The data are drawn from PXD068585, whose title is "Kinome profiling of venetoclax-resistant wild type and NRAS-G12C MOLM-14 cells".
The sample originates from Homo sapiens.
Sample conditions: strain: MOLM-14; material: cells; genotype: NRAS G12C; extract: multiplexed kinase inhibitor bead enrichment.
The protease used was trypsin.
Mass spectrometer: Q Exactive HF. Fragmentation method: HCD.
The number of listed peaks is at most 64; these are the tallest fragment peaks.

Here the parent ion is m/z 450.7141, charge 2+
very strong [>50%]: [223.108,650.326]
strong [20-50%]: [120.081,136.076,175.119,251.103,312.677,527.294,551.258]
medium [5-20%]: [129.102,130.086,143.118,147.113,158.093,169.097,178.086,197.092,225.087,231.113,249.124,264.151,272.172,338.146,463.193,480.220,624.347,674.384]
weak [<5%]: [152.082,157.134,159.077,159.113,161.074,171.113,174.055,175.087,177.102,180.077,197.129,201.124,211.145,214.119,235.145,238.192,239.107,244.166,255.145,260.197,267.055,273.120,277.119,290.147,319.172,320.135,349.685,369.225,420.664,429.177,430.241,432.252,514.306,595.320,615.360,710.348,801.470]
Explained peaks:
175.119 y1
290.147 y2
480.220 y3
551.258 y4
650.326 y5
251.103 b2
158.093 y1-17
273.120 y2-17
463.193 y3-17
223.108 a2
143.118 VA-28 internal
171.113 VA internal
136.076 immonium Y
Suggested sequence: SYVAW[Trp->Kynurenin]DR - 90%
Chemical formula: C40H57N11O13
Monoisotopic mass: 899.4137 Da
Mass error: -0.1 ppm
Backbone bonds with an ion: 5 of 6
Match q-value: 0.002
Protein: DNA-dependent protein kinase catalytic subunit (PRKDC, P78527)
Residues: 882-888
Taxon: Homo sapiens